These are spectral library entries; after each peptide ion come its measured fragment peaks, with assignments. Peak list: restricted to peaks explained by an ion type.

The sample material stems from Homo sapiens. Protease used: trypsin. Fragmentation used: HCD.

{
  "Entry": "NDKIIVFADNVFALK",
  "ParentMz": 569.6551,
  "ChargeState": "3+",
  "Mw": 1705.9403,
  "mass": [120.081,129.102,130.086,147.113,157.133,159.077,185.129,185.165,186.123,187.071,191.118,199.180,202.083,213.160,214.118,219.113,219.149,227.175,230.077,242.186,247.143,260.196,301.115,329.146,331.233,334.141,340.160,341.145,358.172,361.187,400.180,432.221,453.247,454.233,471.256,476.215,478.303,556.343,577.370,584.339,683.408,691.415,806.438,830.472,877.473,1024.542],
  "rel": [100,37,13,18,4,4,1,3,3,4,6,4,1,4,3,8,3,3,11,2,3,10,3,5,11,3,3,4,6,3,3,1,7,4,19,1,13,2,2,14,10,6,8,2,9,3],
  "ion": ["imm(F)","y(1)-18","y(1)-17","y(1)","internal AL-28","internal AD-28","internal AL","internal IV-28","internal NV-28","internal AD","internal FA-28","internal II-28","a(2)","internal IV","internal NV","internal FA","internal VF-28","internal II","b(2)","y(2)-18","internal VF","y(2)","internal ADN","internal DNV","y(3)","internal FAD","b(3)-18","b(3)-17","b(3)","internal NVF","internal ADNV","internal NVFA","b(4)-18","b(4)-17","b(4)","internal DNVF","y(4)","a(5)","y(5)","b(5)","b(6)","y(6)","y(7)","b(7)","y(8)","y(9)"]
}
Confidence: 99%